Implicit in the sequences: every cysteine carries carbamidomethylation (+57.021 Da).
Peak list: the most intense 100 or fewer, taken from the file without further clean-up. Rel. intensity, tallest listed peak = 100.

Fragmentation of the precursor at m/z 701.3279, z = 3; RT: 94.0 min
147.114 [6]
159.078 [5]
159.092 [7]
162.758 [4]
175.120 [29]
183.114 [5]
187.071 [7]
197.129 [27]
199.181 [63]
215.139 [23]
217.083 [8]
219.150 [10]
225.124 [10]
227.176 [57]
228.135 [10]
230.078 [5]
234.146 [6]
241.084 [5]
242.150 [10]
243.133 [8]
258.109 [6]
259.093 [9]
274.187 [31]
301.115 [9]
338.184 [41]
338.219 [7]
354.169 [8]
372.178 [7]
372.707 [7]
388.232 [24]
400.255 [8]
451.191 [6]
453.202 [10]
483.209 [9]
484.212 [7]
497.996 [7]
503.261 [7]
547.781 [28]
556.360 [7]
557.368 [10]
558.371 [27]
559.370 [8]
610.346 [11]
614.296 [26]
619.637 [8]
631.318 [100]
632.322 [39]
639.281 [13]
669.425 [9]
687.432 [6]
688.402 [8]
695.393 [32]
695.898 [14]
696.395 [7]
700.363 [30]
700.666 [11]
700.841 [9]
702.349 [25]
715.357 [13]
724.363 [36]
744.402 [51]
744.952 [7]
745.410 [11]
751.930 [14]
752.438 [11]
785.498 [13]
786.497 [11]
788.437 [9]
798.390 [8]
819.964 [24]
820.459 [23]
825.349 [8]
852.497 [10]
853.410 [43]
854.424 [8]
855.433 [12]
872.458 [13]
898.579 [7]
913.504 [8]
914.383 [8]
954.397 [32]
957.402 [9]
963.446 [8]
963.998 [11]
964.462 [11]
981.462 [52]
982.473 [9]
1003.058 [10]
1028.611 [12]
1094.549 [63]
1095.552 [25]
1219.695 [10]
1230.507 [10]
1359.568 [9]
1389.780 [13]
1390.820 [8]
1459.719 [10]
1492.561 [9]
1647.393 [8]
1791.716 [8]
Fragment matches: 175.120 y1+, 274.187 y2+, 388.232 y3+, 503.261 y4+, 631.318 y5+, 744.402 y6+, 372.707 y6++, 872.458 y7+, 187.071 b2+, 639.281 b6+, 825.349 b7+, 954.397 b8+, 1230.507 b10+, 614.296 y5-NH3+, 855.433 y7-NH3+, 159.078 a2+, 159.092 W immonium, 632.322 y5+ isotope, 745.410 y6+ isotope
What it could be:
1) ADSEVHWEFEQIQDNVR [99%]
PTMs: none
Formula: C91H132N26O32
Precursor mass error: +5.6 ppm
Bond coverage: 11 of 16
From protein: Solute carrier family 2, facilitated glucose transporter member 6 (Slc2a6, Q3UDF0)
Protein positions: 238-254
Species: Mus musculus
Precursor neutral mass: 2100.962 Da
Residues whose order the peaks leave open: A1-D2, S3-H6, F9-E10

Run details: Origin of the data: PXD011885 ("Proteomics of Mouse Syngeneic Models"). Material from Mus musculus was analysed. Conditions of this sample: strain: EL4; tumor type: T cell lymphoma; extract: membrane-enriched fraction. The peptides come from proteins digested with trypsin. Spectra were acquired by HCD fragmentation; the instrument was Q Exactive.